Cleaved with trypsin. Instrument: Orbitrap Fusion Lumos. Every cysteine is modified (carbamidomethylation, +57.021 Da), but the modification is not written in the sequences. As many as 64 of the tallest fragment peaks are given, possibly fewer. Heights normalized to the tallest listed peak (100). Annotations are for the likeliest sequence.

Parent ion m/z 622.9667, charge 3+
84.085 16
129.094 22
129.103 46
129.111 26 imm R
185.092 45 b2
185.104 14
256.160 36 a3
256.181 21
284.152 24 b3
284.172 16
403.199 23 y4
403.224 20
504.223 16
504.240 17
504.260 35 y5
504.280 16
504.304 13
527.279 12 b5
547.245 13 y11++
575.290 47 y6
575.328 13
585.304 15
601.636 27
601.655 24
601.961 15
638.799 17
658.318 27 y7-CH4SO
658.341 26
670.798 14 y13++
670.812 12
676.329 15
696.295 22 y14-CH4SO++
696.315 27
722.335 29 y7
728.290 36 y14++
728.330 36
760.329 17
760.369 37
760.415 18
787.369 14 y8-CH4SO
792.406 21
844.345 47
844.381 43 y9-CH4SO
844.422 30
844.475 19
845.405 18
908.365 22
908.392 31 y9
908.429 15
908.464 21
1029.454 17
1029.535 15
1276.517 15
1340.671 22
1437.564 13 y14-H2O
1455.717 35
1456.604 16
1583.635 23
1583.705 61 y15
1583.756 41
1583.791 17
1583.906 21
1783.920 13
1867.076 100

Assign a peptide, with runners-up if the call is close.
(ac)-AAVKDSCGKGEM(ox)ATGNGR
Assignment confidence: confident

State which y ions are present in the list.
y4, y5, y6, y7, y9, y11, y13, y14 and y15.

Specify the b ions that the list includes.
b2, b3 and b5.